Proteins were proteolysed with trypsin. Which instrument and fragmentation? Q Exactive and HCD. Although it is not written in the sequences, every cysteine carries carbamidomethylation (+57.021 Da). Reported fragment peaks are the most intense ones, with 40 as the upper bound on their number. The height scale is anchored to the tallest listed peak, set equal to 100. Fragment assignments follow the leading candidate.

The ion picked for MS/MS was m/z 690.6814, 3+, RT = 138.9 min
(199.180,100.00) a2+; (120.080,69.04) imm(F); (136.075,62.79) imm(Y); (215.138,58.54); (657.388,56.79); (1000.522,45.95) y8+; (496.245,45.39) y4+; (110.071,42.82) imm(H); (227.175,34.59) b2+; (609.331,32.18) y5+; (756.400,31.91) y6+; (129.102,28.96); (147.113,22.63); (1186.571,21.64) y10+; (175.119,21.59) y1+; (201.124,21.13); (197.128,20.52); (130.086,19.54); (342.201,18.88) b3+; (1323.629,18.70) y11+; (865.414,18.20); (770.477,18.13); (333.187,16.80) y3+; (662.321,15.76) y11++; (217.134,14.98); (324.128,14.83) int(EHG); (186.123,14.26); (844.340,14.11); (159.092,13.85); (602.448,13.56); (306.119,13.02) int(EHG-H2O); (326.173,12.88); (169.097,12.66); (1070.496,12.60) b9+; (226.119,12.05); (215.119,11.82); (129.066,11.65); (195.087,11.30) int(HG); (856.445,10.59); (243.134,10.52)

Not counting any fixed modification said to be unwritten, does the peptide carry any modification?
No, nothing to report.

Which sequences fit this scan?
ILDLYEHGEPFFLYTGR [99%]

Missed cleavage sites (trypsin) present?
No missed sites.